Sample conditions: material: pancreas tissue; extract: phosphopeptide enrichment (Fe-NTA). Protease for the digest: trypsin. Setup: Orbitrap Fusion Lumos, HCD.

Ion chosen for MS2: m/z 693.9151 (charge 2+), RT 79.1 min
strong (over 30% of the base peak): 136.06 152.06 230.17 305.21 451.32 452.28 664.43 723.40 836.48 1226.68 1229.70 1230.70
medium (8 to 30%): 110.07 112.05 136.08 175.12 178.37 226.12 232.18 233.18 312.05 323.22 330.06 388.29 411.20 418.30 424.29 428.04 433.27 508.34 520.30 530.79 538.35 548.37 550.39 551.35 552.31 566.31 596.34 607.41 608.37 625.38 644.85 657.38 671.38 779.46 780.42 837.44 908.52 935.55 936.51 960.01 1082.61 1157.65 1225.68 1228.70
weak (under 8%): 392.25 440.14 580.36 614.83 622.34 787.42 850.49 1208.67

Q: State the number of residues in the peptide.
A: It has 8 residues.

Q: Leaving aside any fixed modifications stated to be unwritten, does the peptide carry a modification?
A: Yes, modified as follows: a TMTpro tag on the N-terminus and a TMTpro tag on K8.

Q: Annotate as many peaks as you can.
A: y1 = 451.32; y2 = 550.39; y3 = 607.41; y4 = 664.43; y5 = 779.46; y6 = 836.48; y7 = 935.55; b1 = 452.28; b2 = 551.35; b3 = 608.37; b4 = 723.40; b5 = 780.42; b6 = 837.44; b7 = 936.51; a1 = 424.29; a7 = 908.52; intact tag = 305.21

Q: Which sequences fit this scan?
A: [TMTpro]-FVGDGGVK[TMTpro]
Conf.: 0.99
Not ruled out: none